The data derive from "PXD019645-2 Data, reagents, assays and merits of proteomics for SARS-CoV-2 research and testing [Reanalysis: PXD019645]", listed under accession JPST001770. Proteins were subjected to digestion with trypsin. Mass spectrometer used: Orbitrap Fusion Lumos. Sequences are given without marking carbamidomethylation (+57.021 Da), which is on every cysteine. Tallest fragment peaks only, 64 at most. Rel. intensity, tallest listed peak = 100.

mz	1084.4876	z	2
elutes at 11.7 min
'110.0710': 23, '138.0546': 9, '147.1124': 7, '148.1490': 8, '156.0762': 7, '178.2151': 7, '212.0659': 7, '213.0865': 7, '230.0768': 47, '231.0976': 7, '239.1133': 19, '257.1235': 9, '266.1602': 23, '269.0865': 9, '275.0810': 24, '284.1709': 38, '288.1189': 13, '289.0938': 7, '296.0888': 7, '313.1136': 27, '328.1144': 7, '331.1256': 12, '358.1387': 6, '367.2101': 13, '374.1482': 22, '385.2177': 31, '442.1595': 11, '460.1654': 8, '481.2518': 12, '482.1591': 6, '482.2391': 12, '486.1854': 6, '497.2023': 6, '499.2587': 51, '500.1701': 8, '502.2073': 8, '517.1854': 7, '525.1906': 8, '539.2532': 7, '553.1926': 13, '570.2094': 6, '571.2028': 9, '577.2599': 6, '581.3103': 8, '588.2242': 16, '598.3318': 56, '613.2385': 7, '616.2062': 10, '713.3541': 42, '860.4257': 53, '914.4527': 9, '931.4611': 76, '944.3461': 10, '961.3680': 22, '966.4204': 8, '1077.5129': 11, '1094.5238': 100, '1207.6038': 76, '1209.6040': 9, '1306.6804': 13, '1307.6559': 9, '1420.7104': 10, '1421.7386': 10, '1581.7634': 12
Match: NDTEGACNVLYAFDVNTHK
Estimated confidence: confident
Modifications: only the fixed ones
Elemental formula: C92H138N26O33S
Monoisotopic mass: 2166.9640 Da
Mass error: -1.6 ppm
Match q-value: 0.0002
Neutral mass: 2166.961 Da
Residues whose order the peaks leave open: N1-D2
Fragment assignments:
  147.1124 y1
  284.1709 y2
  385.2177 y3
  499.2587 y4
  598.3318 y5
  713.3541 y6
  860.4257 y7
  931.4611 y8
  1094.5238 y9
  1207.6038 y10
  1306.6804 y11
  1420.7104 y12
  230.0768 b2
  331.1256 b3
  460.1654 b4
  517.1854 b5
  588.2242 b6
  961.3680 b9
  266.1602 y2-18
  367.2101 y3-18
  481.2518 y4-18
  482.2391 y4-17
  581.3103 y5-17
  1077.5129 y9-17
  539.2532 y9-17(2+)
  212.0659 b2-18
  313.1136 b3-18
  442.1595 b4-18
  570.2094 b6-18
  571.2028 b6-17
  944.3461 b9-17
  213.0865 int. TE-18
  231.0976 int. TE
  239.1133 int. TH
  275.0810 int. CN
  288.1189 int. TEG
  289.0938 int. GAC
  374.1482 int. CNV
  497.2023 int. YAFD
  110.0710 Imm-H